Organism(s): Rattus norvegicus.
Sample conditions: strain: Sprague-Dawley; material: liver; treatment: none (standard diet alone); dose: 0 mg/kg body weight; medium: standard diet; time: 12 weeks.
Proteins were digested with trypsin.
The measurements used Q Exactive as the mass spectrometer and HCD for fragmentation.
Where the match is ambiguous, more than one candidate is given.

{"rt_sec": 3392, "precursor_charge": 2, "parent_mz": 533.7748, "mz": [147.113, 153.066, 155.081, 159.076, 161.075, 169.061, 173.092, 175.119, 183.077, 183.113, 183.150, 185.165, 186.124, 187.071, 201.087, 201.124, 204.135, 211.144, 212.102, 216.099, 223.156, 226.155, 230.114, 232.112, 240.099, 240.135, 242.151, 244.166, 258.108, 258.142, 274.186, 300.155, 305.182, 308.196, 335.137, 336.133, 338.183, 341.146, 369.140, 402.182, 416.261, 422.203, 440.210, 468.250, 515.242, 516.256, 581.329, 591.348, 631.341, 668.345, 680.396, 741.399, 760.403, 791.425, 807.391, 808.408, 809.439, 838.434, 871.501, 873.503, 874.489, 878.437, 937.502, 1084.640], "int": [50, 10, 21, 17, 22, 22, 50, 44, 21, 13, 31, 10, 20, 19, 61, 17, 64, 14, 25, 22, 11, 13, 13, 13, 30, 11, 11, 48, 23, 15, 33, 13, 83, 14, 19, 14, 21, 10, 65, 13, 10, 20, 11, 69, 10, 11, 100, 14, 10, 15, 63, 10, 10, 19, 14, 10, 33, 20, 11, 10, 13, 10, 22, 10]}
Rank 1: EGAEVLYTGK
Posterior probability: 0.99
Formula: C47H75N11O17
Precursor error: +0.8 ppm
Matched intensity: 55%
Taxon: Rattus norvegicus
Observed mass: 1065.535 Da
Order not shown by the fragments: none
Identified fragments: 581.329 = y(5)+; 305.182 = y(3)+; 468.250 = y(4)+; 369.140 = b(4)-H2O+; 204.135 = y(2)+; 680.396 = y(6)+; 201.087 = internal AE; 147.113 = y(1)+; 173.092 = internal AE-CO; 809.439 = y(7)+; 240.099 = b(3)-H2O+; 258.108 = b(3)+; 169.061 = b(2)-H2O+; 937.502 = y(9)+; 183.077 = internal AE-H2O; 186.124 = y(2)-H2O+; 187.071 = b(2)+; 791.425 = y(7)-H2O+; 159.076 = a(2)+; 230.114 = a(3)+; 300.155 = internal AEV